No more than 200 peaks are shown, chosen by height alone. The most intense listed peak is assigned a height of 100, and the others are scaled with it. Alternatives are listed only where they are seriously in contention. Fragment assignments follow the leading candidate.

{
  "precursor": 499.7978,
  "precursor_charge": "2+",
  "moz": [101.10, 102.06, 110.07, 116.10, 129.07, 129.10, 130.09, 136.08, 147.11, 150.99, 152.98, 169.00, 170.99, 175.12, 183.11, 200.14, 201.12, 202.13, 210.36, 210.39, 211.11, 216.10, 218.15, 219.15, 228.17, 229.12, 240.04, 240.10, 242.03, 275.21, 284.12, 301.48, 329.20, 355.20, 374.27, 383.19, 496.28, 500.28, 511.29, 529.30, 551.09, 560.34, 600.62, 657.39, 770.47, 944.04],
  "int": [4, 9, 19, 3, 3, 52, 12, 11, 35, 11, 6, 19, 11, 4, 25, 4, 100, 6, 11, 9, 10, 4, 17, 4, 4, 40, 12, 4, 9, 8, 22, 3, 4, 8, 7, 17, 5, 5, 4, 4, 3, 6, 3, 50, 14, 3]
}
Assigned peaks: 147.11: y1 +K; 275.21: y2 +K; 374.27: y3 +V; 560.34: y5 +AD; 657.39: y6 +P; 329.20: y6^2+; 770.47: y7 +L; 229.12: b2 +EV; 129.10: y1-H2O; 130.09: y1-NH3; 211.11: b2-H2O; 102.06: a1; 201.12: a2; 228.17: internal VK; 284.12: internal PAD; 383.19: internal PADV; 202.13: a2 13C
Suggested sequence: EVLPADVKK 99%
Modifications: none; Theoretical neutral mass: 997.5808 Da; Explained intensity: 63%; Backbone bonds with an ion: 6 of 8; Organism: Bacillus subtilis; Neutral mass: 997.581 Da; Residues whose order the peaks leave open: E1-V2, A5-D6

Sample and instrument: Sample source (organism): Bacillus subtilis subsp. subtilis str. 168. The sample: strain: 168. Enzymatic digestion was performed using trypsin. Mass spectrometer: Q Exactive.